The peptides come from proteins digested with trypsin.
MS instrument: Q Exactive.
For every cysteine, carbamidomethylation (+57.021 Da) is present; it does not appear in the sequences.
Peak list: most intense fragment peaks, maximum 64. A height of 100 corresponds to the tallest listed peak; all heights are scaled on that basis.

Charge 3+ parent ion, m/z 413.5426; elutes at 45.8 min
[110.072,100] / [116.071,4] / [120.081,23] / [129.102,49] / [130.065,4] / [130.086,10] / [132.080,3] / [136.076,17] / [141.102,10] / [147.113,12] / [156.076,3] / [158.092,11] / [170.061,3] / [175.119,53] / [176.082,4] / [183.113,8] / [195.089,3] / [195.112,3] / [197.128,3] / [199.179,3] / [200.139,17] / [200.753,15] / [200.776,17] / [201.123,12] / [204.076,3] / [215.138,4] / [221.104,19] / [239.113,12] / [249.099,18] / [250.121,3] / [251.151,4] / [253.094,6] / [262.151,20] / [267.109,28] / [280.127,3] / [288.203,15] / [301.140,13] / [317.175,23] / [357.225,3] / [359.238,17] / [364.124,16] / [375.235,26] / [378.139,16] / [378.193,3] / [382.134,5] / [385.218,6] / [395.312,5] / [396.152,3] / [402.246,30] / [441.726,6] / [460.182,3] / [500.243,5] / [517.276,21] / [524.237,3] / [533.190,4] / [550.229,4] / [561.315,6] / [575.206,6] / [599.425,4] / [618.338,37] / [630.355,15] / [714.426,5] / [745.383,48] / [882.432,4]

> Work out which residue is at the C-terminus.
Arginine, R.

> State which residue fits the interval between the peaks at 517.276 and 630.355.
For a gap of 113.079, the match is leucine or isoleucine (L/I), with residue mass 113.084.

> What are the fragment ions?
- 175.119: y1 +R
- 288.203: y2 +I
- 402.246: y3 +N
- 517.276: y4 +D
- 630.355: y5 +L
- 745.383: y6 +D
- 441.726: y7 2+ +H
- 158.092: y1-NH3
- 385.218: y3-NH3
- 500.243: y4-NH3
- 524.237: b9-NH3 2+
- 200.139: a2
- 239.113: internal-EH-CO
- 249.099: internal-EH-H2O
- 253.094: internal-HD
- 267.109: internal-EH
- 364.124: internal-EHD-H2O
- 382.134: internal-EHD
- 110.072: imm H

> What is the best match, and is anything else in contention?
NLEHDLDNIR
Probability: 99%
Alternatives: none found